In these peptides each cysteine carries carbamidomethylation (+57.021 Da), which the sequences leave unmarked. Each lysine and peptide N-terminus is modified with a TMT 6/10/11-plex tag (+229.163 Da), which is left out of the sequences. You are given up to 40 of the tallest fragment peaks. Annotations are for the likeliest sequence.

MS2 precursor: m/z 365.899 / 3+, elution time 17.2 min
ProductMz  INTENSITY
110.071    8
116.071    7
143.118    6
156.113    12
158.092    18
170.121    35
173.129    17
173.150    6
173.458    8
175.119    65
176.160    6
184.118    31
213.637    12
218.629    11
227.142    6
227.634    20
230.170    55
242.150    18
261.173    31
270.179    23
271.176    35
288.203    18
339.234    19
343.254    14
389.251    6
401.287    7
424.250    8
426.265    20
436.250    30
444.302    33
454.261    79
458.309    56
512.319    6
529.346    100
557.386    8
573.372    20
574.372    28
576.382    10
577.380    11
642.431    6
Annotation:
| m/z | ion |
|---|---|
| 175.119 | y1 |
| 288.203 | y2 |
| 401.287 | y3 |
| 458.309 | y4 |
| 529.346 | y5 |
| 642.431 | y6 |
| 184.118 | b1++ |
| 454.261 | b2 |
| 227.634 | b2++ |
| 158.092 | y1-NH3 |
| 271.176 | y2-NH3 |
| 512.319 | y5-NH3 |
| 436.250 | b2-H2O |
| 218.629 | b2-H2O++ |
| 339.234 | a1 |
| 426.265 | a2 |
| 242.150 | int(IAG) |
| 110.071 | imm. H |
| 230.170 | cleaved tag |
Putative IDs:
1. HSIAGIIR [0.99]
Modified residues: only the fixed ones
Molecular formula: C46[13C]4H87N14[15N]O12
Share of listed intensity explained: 66%
Taxon: Homo sapiens
Neutral mass: 1094.675 Da

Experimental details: The sample was taken from Homo sapiens. The proteins had been digested by trypsin. Data were collected with HCD fragmentation on Orbitrap Fusion.